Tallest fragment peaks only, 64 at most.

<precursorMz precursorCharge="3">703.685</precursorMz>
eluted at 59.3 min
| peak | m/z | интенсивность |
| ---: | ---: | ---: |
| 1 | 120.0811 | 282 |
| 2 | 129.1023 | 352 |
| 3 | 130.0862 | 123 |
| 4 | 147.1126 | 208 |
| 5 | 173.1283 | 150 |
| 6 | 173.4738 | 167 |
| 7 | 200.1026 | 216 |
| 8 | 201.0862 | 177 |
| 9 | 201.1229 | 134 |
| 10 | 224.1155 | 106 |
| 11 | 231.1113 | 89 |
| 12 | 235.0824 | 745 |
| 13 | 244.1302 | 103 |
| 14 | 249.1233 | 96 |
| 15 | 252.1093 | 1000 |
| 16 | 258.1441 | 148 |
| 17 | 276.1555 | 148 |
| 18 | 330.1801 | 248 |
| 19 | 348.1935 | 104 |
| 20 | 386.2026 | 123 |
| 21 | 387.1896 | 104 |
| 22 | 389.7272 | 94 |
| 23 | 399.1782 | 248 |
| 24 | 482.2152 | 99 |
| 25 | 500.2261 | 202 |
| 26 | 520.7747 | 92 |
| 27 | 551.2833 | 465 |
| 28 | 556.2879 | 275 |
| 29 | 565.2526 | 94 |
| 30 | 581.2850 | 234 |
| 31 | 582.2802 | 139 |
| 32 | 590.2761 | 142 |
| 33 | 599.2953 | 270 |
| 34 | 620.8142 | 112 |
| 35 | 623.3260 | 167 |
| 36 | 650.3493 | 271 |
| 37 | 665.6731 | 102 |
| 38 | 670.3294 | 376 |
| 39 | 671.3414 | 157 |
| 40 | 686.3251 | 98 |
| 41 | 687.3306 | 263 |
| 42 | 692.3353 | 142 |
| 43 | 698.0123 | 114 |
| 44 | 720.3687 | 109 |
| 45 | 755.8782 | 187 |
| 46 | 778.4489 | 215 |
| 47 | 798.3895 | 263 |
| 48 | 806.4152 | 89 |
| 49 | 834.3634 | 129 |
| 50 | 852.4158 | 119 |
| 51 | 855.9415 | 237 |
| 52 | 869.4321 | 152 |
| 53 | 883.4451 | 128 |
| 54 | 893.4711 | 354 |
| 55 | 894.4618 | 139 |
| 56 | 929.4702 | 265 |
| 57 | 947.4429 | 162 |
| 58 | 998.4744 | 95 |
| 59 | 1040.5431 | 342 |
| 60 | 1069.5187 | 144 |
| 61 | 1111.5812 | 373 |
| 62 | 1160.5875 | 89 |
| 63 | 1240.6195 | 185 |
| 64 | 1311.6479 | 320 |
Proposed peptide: NHFTVAQAEAFDKVFQEK (confidence 99%)
Modified residues: none | Molecular formula: C96H141N25O29 | Share of listed intensity explained: 83% | Neutral mass: 2108.033 Da
Marked peaks:
ion	m/z
Imm-F	120.0811
y1-H2O	129.1023
y1-NH3	130.0862
y1	147.1126
internal TV-CO	173.1283
internal AQ	200.1026
internal AE	201.0862
internal TV	201.1229
a2	224.1155
internal FT-H2O	231.1113
b2-NH3	235.0824
internal DK	244.1302
internal FT	249.1233
b2	252.1093
y2-H2O	258.1441
y2	276.1555
internal FTV-H2O	330.1801
internal FTV	348.1935
y3-H2O	386.2026
y3-NH3	387.1896
y6++	389.7272
b3	399.1782
b4-H2O	482.2152
b4	500.2261
y8++	520.7747
y4	551.2833
y9++	556.2879
b5-H2O	581.2850
b5	599.2953
y10++	620.8142
y5	650.3493
y17+++	665.6731
b6	670.3294
parent-NH3+++	698.0123
y12++	720.3687
y13++	755.8782
y6	778.4489
b7	798.3895
y15++	855.9415
b8	869.4321
y7	893.4711
y16++	929.4702
b9	998.4744
y8	1040.5431
b10	1069.5187
y9	1111.5812
y10	1240.6195
y11	1311.6479

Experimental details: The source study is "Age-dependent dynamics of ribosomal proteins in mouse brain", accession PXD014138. The sample was taken from Mus musculus. The sample: strain: CD-1 IGS. Proteolysis: trypsin. The instrument was Orbitrap Fusion.